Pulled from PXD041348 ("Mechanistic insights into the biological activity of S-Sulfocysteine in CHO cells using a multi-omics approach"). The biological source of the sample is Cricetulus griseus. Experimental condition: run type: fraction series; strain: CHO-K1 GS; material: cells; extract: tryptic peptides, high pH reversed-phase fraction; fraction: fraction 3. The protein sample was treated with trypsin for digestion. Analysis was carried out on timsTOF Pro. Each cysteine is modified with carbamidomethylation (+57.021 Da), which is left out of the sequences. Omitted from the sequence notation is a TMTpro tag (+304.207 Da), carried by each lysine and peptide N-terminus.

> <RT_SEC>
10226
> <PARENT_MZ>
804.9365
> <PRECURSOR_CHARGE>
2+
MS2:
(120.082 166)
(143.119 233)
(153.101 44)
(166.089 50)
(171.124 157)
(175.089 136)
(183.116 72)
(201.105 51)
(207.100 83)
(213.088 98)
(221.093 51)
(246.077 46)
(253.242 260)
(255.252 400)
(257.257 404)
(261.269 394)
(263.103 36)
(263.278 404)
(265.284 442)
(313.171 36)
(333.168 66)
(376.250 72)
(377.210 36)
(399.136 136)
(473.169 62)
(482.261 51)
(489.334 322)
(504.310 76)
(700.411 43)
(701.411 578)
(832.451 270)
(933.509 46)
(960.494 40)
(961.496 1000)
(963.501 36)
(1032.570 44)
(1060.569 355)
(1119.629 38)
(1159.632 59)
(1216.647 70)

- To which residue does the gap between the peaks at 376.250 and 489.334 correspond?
  For a gap of 113.084, the match is leucine or isoleucine (L/I), with residue mass 113.084.

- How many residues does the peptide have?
  The peptide is 12 residues long.

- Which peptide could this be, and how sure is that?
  {"ALPDMEVVGLNF": 0.99}

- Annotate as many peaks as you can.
  * 120.08 = immonium F
* 166.09 = y1
* 213.09 = internal PD
* 263.10 = y2-NH3
* 376.25 = b1
* 473.17 = internal PDME
* 489.33 = b2
* 701.41 = b4
* 832.45 = b5
* 961.50 = b6
* 1032.57 = a7
* 1060.57 = b7
* 1159.63 = b8
* 1216.65 = b9

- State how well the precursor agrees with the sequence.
  m/z calculated: 804.9350. Resulting error: +1.9 ppm.

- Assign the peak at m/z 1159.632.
  The m/z 1159.632 peak is b8, meaning the first 8 residues (ALPDMEVV), charge 1+.